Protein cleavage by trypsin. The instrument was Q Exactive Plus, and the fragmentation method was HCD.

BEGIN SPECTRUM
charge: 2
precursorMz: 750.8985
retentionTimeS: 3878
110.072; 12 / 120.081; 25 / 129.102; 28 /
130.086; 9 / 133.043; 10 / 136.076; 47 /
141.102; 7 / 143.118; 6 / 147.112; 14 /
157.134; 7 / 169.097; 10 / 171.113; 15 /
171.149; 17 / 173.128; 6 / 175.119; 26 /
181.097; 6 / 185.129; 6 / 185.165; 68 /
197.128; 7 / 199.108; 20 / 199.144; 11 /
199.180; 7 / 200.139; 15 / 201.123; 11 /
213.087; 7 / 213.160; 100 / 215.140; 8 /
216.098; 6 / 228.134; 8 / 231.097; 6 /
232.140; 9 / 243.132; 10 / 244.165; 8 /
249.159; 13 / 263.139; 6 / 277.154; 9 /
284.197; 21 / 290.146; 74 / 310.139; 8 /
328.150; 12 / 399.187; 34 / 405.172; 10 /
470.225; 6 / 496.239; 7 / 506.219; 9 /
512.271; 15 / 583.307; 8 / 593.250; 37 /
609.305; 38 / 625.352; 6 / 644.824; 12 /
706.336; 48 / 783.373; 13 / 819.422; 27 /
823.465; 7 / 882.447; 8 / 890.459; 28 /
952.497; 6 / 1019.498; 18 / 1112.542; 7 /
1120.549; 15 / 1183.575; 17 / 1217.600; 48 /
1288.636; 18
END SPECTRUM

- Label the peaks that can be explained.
  175.119 -> y1, 290.146 -> y2, 405.172 -> y3, 506.219 -> y4, 593.250 -> y5, 706.336 -> y6, 819.422 -> y7, 890.459 -> y8, 1019.498 -> y9, 1120.549 -> y10, 1217.600 -> y11, 609.305 -> y11++, 1288.636 -> y12, 644.824 -> y12++, 213.160 -> b2, 284.197 -> b3, 185.165 -> a2, 141.102 -> int AP-CO, 157.134 -> int LA-CO, 169.097 -> int AP, 171.113 -> int PT-CO, 173.128 -> int IS-CO, 181.097 -> int PT-H2O, 185.129 -> int LA, 199.108 -> int PT, 201.123 -> int IS, 213.087 -> int TE-H2O, 231.097 -> int TE, 310.139 -> int PTE-H2O, 328.150 -> int PTE, 399.187 -> int APTE, 512.271 -> int PTEAI, 625.352 -> int PTEAII

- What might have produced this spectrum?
  VLAPTEAIISTN[+0.9840]DR, probability 99%

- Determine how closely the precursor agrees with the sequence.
  The expected m/z is 750.8988, making the error -0.5 ppm.

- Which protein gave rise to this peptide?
  Kinase, NEK (GL50803_0015409, A8BH19, Giardia intestinalis), residues 436 to 449.